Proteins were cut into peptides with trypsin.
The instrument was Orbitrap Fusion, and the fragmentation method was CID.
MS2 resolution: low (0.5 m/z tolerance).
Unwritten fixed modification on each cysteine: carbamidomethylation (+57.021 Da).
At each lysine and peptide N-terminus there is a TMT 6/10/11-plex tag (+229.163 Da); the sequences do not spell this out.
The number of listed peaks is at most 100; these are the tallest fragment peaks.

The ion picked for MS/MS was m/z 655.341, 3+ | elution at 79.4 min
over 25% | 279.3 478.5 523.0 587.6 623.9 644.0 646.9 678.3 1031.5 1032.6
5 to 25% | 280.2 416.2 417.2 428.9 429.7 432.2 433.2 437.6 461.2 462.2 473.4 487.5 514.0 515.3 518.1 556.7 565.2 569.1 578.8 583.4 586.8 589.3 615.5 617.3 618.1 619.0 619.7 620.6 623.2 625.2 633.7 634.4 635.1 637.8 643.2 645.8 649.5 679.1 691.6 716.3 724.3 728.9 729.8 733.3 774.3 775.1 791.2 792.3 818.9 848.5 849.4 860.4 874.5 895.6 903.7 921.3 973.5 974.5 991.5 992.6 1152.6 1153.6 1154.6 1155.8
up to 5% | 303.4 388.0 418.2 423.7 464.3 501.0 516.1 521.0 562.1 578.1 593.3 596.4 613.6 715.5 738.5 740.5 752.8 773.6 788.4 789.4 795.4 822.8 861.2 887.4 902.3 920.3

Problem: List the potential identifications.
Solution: ATSQVGTVAELCTNGAR
Conf.: 99%
Alternatives: nothing close

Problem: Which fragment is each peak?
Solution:
- 644.0: b11++
- 587.6: b10++
- 478.5: b8-H2O++
- 523.0: b9++
- 678.3: y6
- 487.5: b8++ or y9-H2O++
- 860.4: b15++
- 791.2: y7
- 724.3: b12++
- 417.2: y4
- 518.1: y5
- 991.5: y9
- 874.5: b7
- 973.5: b8
- 617.3: b4
- 716.3: b5
- 920.3: y8
- 418.2: y4 M+1

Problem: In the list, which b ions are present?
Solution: b4, b5, b7, b8, b9, b10, b11, b12 and b15.

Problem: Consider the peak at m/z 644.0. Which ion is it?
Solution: The ion b11++ accounts for m/z 644.0: the first 11 residues (ATSQVGTVAEL), charge 2+.